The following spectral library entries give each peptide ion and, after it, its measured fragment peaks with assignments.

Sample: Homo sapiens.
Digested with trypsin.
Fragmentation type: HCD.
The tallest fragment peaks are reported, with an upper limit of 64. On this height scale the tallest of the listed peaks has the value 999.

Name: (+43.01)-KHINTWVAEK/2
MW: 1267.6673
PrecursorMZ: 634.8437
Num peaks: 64
102.055 83 immonium E
110.072 417 immonium H
120.081 113
127.087 191
129.103 999 y1-H2O
130.066 103
130.087 354 y1-NH3
136.076 121
147.113 535 y1
159.092 307 immonium W
166.062 80
171.113 49 int. VA
173.092 59 int. AE-CO
175.119 132
186.124 62
201.088 56 int. AE
214.119 233
223.156 139 int. HI-CO
231.125 160
232.141 43
240.135 102
249.135 46
251.151 115 int. HI
258.146 294 y2-H2O
264.146 169
266.162 153
275.115 104
276.156 183 y2
279.146 76
288.135 60 int. TW
292.141 746 b2-NH3
309.168 128 b2
311.172 52
320.125 79
329.183 103 y3-H2O
347.194 366 y3
348.120 64
379.246 62
402.178 104 int. NTW
405.226 138 b3-NH3
414.247 108
422.253 48 b3
444.561 90
446.262 164 y4
497.252 44
501.247 64 int. NTWV
520.226 42
616.307 87
619.334 56 b5-H2O
632.344 57 y5
637.344 83 b5
652.324 49
683.289 79
733.389 62 y6
745.351 98
751.391 55
780.419 49
822.432 50
823.424 62 b6
847.435 220 y7
908.414 83
960.518 201 y8
1055.485 48
1112.505 76
Reliability: secure, 98%